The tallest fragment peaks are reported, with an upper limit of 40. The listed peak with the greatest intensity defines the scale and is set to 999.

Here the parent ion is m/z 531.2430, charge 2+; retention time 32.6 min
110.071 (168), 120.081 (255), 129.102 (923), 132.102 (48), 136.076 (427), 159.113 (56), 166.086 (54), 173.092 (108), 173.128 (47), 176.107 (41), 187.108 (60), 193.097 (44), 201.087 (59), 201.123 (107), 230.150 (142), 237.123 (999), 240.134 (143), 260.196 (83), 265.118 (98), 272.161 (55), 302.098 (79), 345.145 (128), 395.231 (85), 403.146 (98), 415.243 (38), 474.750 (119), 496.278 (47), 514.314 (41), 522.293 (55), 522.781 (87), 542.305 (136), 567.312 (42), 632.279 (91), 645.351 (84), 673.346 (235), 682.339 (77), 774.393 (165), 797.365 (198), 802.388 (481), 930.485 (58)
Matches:
1) TYDDATKTF, 99%
Modified residues: none
Molecular formula: C47H68N10O18
Intensity explained: 39%
Protein: Immunoglobulin G-binding protein G (spg, P06654)
Species: Streptococcus sp.
Order not fixed by the main ion series: T1-Y2, K7-T8
Fragment annotation: 120.081 imm(F), 136.076 imm(Y), 166.086 y1, 237.123 a2, 265.118 b2, 302.098 internal DDA, 395.231 y3, 403.146 internal DDAT, 496.278 y4, 567.312 y5, 682.339 y6, 797.365 y7

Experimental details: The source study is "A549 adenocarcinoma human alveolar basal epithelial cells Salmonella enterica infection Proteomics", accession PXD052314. The study's record names Escherichia coli and Homo sapiens. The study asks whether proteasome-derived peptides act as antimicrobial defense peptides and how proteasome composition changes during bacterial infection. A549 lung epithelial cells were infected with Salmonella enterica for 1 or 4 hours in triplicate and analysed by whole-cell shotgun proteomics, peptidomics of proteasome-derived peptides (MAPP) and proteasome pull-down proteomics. The sample: strain: A549; material: cells. No protease was used to prepare these peptides. Instrument = Orbitrap Exploris 480; fragmentation = HCD.